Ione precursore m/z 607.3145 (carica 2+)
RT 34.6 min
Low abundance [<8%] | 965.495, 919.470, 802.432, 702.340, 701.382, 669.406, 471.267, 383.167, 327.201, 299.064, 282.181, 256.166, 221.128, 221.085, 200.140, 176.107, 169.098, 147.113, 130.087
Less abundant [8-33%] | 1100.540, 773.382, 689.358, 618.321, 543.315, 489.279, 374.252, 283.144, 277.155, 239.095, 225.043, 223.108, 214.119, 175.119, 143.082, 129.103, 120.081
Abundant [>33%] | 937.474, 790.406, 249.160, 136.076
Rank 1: IYFTAEDAKR
Confidence: very high, 99%
Theoretical neutral mass: 1212.6139 Da; Precursor mass error: +0.5 ppm; Explained intensity: 69%; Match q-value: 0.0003; Precursor neutral mass: 1212.614 Da; Residues whose order the peaks leave open: A8-K9
Peak assignments:
m/z 175.119: y1+ +R
m/z 374.252: y3+ +AK
m/z 489.279: y4+ +D
m/z 618.321: y5+ +E
m/z 689.358: y6+ +A
m/z 790.406: y7+ +T
m/z 937.474: y8+ +F
m/z 1100.540: y9+ +Y
m/z 277.155: b2+ +IY
m/z 471.267: y4-H2O+
m/z 773.382: y7-NH3+
m/z 919.470: y8-H2O+
m/z 249.160: a2+
m/z 200.140: internal AK
m/z 120.081: imm(F)
m/z 136.076: imm(Y)

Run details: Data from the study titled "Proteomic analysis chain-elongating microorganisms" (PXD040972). Sample details: organism: Clostridium kluyveri-dominated enrichment culture; material: cell pellet; medium: mineral medium. The digestion used trypsin. The spectra come from Q Exactive, and fragmentation was by HCD.